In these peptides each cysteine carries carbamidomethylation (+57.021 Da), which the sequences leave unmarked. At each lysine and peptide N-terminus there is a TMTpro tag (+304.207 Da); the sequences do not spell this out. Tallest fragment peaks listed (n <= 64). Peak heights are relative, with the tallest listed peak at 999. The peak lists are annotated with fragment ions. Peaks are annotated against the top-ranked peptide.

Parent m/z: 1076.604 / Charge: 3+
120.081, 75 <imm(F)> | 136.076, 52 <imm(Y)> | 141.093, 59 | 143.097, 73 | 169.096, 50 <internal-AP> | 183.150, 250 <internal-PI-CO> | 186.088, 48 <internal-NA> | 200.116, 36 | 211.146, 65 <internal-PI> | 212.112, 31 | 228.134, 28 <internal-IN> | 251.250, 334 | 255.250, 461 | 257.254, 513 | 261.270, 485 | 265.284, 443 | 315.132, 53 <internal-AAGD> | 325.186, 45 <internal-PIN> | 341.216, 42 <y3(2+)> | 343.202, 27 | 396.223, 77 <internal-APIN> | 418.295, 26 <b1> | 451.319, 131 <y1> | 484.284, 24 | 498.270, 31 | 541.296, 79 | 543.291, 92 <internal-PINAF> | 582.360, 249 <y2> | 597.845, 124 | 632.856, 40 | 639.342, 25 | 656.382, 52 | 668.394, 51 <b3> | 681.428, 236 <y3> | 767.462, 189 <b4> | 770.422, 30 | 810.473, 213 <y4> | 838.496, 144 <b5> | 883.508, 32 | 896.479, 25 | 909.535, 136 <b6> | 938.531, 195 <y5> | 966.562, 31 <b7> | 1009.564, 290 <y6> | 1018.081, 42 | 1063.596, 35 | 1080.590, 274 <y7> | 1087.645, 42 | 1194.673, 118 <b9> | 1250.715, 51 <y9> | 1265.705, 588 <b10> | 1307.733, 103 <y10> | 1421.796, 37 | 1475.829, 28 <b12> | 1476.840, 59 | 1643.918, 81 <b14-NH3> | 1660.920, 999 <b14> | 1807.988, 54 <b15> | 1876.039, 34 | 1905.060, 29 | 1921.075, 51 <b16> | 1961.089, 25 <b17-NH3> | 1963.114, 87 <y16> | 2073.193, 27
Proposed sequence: LSYVAAGDLAPINAFIGGLAAQEVMK, probability 0.99
Chemical formula: C135[13C]14H241N31[15N]4O41S | Monoisotopic mass: 3226.7921 Da | Bonds covered: 20 of 25 | Protein: Ubiquitin-like modifier-activating enzyme 1 (Uba1, G3IBG3) | Location: 386-411 | Species: Cricetulus griseus | Residues whose order the peaks leave open: S2-Y3, D8-L9, P11-I12, N13-A14, G18-L19

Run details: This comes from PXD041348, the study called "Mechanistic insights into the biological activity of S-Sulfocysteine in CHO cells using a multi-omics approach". The biological source of the sample is Cricetulus griseus. Sample details: run type: fraction series; strain: CHO-K1 GS; material: cells; extract: tryptic peptides, high pH reversed-phase fraction; fraction: fraction 4. Digestion: trypsin. The mass spectrometer was timsTOF Pro.